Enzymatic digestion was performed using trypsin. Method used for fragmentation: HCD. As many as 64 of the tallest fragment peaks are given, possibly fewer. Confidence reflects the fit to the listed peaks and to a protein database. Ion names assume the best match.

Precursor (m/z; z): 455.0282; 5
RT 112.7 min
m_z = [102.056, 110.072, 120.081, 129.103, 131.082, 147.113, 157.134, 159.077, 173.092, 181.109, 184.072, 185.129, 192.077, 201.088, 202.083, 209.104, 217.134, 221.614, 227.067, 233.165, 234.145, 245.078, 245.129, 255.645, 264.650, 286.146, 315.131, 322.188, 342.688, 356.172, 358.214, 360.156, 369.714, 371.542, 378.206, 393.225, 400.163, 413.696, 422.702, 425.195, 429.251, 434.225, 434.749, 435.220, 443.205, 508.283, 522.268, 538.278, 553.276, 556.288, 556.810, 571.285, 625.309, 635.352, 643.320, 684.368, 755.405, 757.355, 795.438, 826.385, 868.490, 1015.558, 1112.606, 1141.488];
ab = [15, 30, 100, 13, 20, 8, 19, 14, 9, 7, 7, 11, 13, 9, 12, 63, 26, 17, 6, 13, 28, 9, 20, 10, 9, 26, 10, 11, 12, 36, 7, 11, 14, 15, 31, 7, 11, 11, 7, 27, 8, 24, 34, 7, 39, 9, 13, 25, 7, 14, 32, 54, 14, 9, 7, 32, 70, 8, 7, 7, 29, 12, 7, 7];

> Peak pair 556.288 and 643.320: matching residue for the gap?
The gap equals 87.032 and corresponds to serine (S), which has a residue mass of 87.032.

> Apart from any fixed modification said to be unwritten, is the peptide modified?
No modifications to list.

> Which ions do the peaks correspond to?
y1 (147.11), y2 (234.15), y4 (434.23), y5 (571.29), y5 2+ (286.15), y6 (684.37), y6 2+ (342.69), y7 (755.41), y7 2+ (378.21), y8 (868.49), y8 2+ (434.75), y9 (1015.56), y9 2+ (508.28), y10 (1112.61), y10 2+ (556.81), y10 3+ (371.54), b2 (209.10), b3 (356.17), b4 (443.21), b5 (556.29), b6 (643.32), b8 2+ (422.70), y1-H2O (129.10), y3-H2O 2+ (173.09), y5-H2O (553.28), b4-H2O (425.20), b5-H2O (538.28), b6-H2O (625.31), b8-H2O (826.39), b8-H2O 2+ (413.70), b11-H2O (1141.49), a2 (181.11), int. SA-CO (131.08), int. IA-CO (157.13), int. SA (159.08), int. SN-H2O (184.07), int. IA (185.13), int. AE (201.09), int. SN (202.08), int. PF-CO (217.13), int. ED-H2O (227.07), int. ED (245.08), int. PF (245.13), int. AIH (322.19), int. PFI (358.21), int. DPF (360.16), int. AIHA (393.23), int. PFIA (429.25), imm E (102.06), imm H (110.07), imm F (120.08)

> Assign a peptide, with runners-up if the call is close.
AHFSISNSAEDPFIAIHAESK
Conf.: secure, 99%
Also possible: none

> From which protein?
Pancreatic alpha-amylase (AMY2A, P04746), residues 490 to 510 (shared; other genes: 4).

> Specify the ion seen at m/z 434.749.
Ion: y8 2+. m/z: 434.749. Corresponds to the last 8 residues (IAIHAESK), charge 2+.